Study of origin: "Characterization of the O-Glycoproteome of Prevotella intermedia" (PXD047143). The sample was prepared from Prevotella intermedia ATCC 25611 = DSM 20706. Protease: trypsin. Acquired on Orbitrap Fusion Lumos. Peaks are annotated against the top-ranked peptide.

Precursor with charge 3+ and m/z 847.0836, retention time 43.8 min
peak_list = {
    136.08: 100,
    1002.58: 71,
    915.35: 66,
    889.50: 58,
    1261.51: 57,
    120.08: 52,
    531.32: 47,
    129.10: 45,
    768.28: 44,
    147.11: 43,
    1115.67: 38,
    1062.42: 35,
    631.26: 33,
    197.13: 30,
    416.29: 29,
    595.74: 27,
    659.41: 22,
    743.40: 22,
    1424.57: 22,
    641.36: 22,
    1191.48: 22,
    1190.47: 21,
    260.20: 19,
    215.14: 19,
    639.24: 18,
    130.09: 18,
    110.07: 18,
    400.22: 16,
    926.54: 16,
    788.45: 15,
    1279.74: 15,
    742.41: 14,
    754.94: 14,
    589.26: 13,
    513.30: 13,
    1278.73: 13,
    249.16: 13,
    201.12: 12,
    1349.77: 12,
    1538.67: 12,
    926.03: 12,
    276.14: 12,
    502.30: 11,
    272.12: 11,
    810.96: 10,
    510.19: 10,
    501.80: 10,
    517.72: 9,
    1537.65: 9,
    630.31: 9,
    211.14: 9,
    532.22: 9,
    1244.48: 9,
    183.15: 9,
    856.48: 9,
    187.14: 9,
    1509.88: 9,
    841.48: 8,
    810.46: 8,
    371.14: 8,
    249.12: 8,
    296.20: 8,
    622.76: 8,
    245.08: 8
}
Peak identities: 147.11 = y1 +K, 260.20 = y2 +I, 416.29 = y4 +GV, 531.32 = y5 +D, 659.41 = y6 +K, 788.45 = y7 +E, 889.50 = y8 +T, 1002.58 = y9 +I, 501.80 = y9 2+, 1115.67 = y10 +I, 1278.73 = y11 +Y, 1349.77 = y12 +A, 245.08 = b2 +DE, 510.19 = b4 +QH, 639.24 = b5 +E, 768.28 = b6 +E, 915.35 = b7 +F, 1062.42 = b8 +F, 1190.47 = b9 +Q, 595.74 = b9 2+, 1261.51 = b10 +A, 631.26 = b10 2+, 1424.57 = b11 +Y, 1537.65 = b12 +I, 129.10 = y1-H2O, 130.09 = y1-NH3, 513.30 = y5-H2O, 1244.48 = b10-NH3, 187.14 = int(IT-CO), 197.13 = int(IT-H2O), 215.14 = int(IT), 272.12 = int(DGV), 276.14 = int(FQ), 400.22 = int(KDGV), 110.07 = imm H, 120.08 = imm F, 136.08 = imm Y, 502.30 = y9 2+ iso1, 1191.48 = b9 iso1, 1279.74 = y11 iso1, 1538.67 = b12 iso1
First choice: DEQHEEFFQAYIITEKDGVIK [0.99]
Mods: none
Monoisotopic mass: 2538.2278 Da
Error: +0.4 ppm
Share of listed intensity explained: 82%
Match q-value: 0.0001
Neutral mass: 2538.229 Da
Order not fixed by the main ion series: D1-E2, Q3-H4, G18-V19